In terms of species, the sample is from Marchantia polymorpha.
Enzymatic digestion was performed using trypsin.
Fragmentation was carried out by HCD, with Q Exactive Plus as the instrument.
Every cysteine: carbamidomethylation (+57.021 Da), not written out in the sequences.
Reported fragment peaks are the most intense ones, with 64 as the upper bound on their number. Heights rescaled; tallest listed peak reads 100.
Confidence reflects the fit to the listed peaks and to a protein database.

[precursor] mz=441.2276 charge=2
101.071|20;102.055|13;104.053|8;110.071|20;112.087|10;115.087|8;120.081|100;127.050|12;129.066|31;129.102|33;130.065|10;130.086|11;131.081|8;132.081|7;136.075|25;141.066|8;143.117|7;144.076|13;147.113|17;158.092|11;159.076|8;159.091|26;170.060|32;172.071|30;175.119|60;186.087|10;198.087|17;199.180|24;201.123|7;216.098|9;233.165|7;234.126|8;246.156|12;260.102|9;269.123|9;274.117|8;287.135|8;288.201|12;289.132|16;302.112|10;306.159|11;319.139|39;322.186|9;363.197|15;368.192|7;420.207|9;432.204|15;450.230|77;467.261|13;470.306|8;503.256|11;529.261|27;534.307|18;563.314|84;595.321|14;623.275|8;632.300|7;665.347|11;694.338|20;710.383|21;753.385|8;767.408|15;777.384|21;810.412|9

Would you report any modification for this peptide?
No, nothing to report.

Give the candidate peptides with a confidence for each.
- NGFLSTSR: 0.99

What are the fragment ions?
ion	m/z
y1	175.119
y3	363.197
y4	450.230
y5	563.314
y6	710.383
y7	767.408
b2	172.071
b3	319.139
y1-17	158.092
b3-17	302.112
a2	144.076
int LS	201.123
immonium R-17	112.087
immonium F	120.081

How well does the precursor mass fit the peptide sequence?
The m/z should be 441.2274 in theory, so the error is +0.4 ppm.

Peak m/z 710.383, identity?
For m/z 710.383, the assignment is y6: the last 6 residues (FLSTSR), charge 1+.